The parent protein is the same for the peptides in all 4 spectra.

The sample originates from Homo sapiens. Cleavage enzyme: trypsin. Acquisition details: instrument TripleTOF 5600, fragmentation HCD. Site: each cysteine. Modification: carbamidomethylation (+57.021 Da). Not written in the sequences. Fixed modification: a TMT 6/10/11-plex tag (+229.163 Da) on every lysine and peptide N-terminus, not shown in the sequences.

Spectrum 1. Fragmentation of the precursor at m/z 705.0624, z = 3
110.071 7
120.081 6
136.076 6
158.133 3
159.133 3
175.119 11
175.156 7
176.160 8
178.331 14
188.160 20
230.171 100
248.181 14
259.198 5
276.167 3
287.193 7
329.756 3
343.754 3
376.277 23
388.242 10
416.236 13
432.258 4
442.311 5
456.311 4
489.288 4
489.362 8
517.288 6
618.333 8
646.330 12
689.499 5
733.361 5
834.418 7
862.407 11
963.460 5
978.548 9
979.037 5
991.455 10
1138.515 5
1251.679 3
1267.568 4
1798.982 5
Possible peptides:
1. GETESEEFEKLK | firm, 99%
Fragment annotation: {"376.277": "y1 +K", "489.362": "y2 +L", "287.193": "b1 +G", "416.236": "b2 +E", "517.288": "b3 +T", "646.330": "b4 +E", "733.361": "b5 +S", "862.407": "b6 +E", "991.455": "b7 +E", "1138.515": "b8 +F", "1267.568": "b9 +E", "259.198": "a1", "388.242": "a2", "489.288": "a3", "618.333": "a4", "120.081": "immonium F", "230.171": "tag ion"}

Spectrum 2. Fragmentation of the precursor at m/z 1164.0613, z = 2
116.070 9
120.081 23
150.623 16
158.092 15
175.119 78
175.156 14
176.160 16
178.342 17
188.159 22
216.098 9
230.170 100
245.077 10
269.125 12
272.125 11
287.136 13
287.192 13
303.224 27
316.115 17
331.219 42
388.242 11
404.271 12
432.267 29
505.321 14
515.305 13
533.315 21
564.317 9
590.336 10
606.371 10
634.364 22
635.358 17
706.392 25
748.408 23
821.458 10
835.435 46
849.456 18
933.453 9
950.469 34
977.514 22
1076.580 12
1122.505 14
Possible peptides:
1. TTTTNTQVEGDDEAAFLER | firm, 99%
Fragment annotation: {"175.119": "y1 +R", "564.317": "y4 +FLE", "635.358": "y5 +A", "706.392": "y6 +A", "835.435": "y7 +E", "950.469": "y8 +D", "1122.505": "y10 +GD", "331.219": "b1 +T", "432.267": "b2 +T", "533.315": "b3 +T", "634.364": "b4 +T", "748.408": "b5 +N", "849.456": "b6 +T", "977.514": "b7 +Q", "1076.580": "b8 +V", "158.092": "y1-NH3", "287.136": "y2-NH3", "515.305": "b3-H2O", "303.224": "a1", "404.271": "a2", "505.321": "a3", "606.371": "a4", "821.458": "a6", "216.098": "int TN", "245.077": "int DE", "272.125": "int EAA", "316.115": "int DEA", "120.081": "immonium F", "230.170": "tag ion"}

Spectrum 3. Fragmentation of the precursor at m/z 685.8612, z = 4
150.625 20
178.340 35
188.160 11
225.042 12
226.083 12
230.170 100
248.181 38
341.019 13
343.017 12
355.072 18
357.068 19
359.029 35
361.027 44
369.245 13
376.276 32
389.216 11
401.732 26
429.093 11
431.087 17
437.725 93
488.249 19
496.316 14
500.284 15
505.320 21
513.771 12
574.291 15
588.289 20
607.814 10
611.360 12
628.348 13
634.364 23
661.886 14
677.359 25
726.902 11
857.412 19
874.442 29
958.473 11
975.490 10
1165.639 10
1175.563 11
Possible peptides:
1. RMQNDTAENETTEKEEK | firm, 99%
Fragment annotation: {"376.276": "y1 +K", "505.320": "y2 +E", "634.364": "y3 +E", "496.316": "y4 2+ +K", "611.360": "y6 2+ +TE", "661.886": "y7 2+ +T", "874.442": "b5", "437.725": "b5 2+", "975.490": "b6 +T", "488.249": "b6 2+", "1175.563": "b8 +AE", "588.289": "b8 2+", "500.284": "b2-NH3", "628.348": "b3-NH3", "857.412": "b5-NH3", "230.170": "tag ion"}

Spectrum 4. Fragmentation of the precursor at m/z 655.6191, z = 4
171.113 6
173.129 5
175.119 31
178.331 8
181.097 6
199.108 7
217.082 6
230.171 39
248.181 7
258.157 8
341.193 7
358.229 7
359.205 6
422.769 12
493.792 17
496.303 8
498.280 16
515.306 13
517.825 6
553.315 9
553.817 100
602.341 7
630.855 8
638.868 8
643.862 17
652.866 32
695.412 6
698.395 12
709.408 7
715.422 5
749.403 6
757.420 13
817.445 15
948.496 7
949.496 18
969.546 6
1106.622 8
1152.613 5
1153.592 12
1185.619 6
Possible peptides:
1. QKEFDPTITDASLSLPSRR | firm, 99%
Fragment annotation: {"175.119": "y1 +R", "515.306": "y4 +PSR", "258.157": "y4 2+", "715.422": "y6 +SL", "493.792": "y9 2+ +ASL", "757.420": "y14 2+", "358.229": "b1 +Q", "422.769": "b3 2+ +KE", "496.303": "b4 2+ +F", "1106.622": "b5 +D", "553.817": "b5 2+", "602.341": "b6 2+ +P", "652.866": "b7 2+ +T", "709.408": "b8 2+ +I", "817.445": "b10 2+ +TD", "498.280": "y4-NH3", "698.395": "y6-NH3", "969.546": "y9-NH3", "1185.619": "y11-NH3", "643.862": "b7-H2O 2+", "171.113": "int PT-CO", "181.097": "int PT-H2O", "199.108": "int PT", "217.082": "int TD", "341.193": "int PSR", "749.403": "int KEFD", "230.171": "tag ion"}

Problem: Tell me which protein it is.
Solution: Caldesmon (CALD1, Q05682).

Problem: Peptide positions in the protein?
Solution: TTTTNTQVEGDDEAAFLER (81-99), QKEFDPTITDASLSLPSRR (118-136), RMQNDTAENETTEKEEK (136-152), GETESEEFEKLK (544-555).

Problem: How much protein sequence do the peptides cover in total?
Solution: A total of 66 of 793 residues (8%).